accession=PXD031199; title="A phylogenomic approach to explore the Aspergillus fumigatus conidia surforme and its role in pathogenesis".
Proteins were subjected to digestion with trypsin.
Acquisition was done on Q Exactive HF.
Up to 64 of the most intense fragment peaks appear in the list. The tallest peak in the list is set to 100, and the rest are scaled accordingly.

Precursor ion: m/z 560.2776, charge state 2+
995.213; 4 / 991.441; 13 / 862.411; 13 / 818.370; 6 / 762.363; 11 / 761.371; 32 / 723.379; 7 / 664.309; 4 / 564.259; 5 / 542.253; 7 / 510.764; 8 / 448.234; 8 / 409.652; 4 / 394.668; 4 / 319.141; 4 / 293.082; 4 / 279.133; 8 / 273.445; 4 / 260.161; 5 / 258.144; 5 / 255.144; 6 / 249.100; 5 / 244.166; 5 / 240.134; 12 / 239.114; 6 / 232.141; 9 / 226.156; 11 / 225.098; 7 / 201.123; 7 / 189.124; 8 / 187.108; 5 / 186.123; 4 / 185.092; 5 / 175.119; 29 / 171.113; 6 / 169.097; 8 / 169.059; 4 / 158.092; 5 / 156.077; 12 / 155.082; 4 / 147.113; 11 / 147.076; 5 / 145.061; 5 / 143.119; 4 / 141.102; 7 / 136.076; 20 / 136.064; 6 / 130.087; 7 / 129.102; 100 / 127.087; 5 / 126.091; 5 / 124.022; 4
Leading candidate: KETPSEAMAR [confident, 99%]
Molecular formula: C45H78N14O17S
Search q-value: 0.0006
Stretches of unproven order: T3-P4, S5-E6, A7-A9
What each peak is: 175.119 (y(1)) | 862.411 (y(8)) | 991.441 (y(9)) | 240.134 (b(2)-H2O) | 448.234 (y(4)) | 258.144 (b(2)) | 158.092 (y(1)-NH3) | 664.309 (y(6))